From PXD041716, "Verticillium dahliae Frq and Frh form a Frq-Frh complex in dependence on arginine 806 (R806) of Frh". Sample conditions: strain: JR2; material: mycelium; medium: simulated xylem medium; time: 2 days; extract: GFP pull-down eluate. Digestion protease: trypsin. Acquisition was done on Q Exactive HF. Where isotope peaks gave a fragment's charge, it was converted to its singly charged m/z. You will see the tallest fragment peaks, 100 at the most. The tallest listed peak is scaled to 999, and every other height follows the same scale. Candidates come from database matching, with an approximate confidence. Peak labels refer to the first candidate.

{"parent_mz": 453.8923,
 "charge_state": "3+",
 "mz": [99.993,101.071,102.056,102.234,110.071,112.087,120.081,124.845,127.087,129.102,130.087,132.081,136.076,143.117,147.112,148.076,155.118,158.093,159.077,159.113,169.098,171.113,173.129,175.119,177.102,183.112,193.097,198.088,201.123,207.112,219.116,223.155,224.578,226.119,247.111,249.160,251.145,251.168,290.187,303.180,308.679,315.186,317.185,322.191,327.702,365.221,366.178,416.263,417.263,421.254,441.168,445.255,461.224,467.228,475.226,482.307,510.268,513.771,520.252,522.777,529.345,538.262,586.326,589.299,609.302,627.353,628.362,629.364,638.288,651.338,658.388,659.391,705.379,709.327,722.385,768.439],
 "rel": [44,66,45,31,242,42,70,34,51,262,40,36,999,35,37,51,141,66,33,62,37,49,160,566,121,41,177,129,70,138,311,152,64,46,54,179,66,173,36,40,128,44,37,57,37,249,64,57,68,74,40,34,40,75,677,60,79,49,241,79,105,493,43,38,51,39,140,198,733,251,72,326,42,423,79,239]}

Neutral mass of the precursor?
Neutral mass = 3 × (m/z − 1.00728) = 1358.655 Da.

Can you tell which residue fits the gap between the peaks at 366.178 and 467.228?
Delta = 101.050; match: threonine (T) (residue mass 101.048).

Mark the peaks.
ion	m/z
y1 +R	175.119
y4 +GNE	475.226
y5 +Y	638.288
y6 +A	709.327
b3 +HID	366.178
b4 +T	467.228
b5 +A	538.262
b7 +LA	722.385
y1-17	158.093
b5-18	520.252
a2	223.155
a5	510.268
imm(E)	102.056
imm(H)	110.071
imm(R-17)	112.087
imm(Y)	136.076

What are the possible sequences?
HIDTALAYGNER
Confidence: 99%
Other contenders: -

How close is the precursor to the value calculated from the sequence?
That is an error of -2.1 ppm, since the calculated m/z is 453.8932.

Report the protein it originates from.
Uncharacterized protein (VDGE_07799, A0A366PG03), residues 48 to 59; number of other genes with the same peptide: 1.

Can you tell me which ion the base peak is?
The ion imm(Y) gives the peak at m/z 136.076; it corresponds to the immonium ion of tyrosine.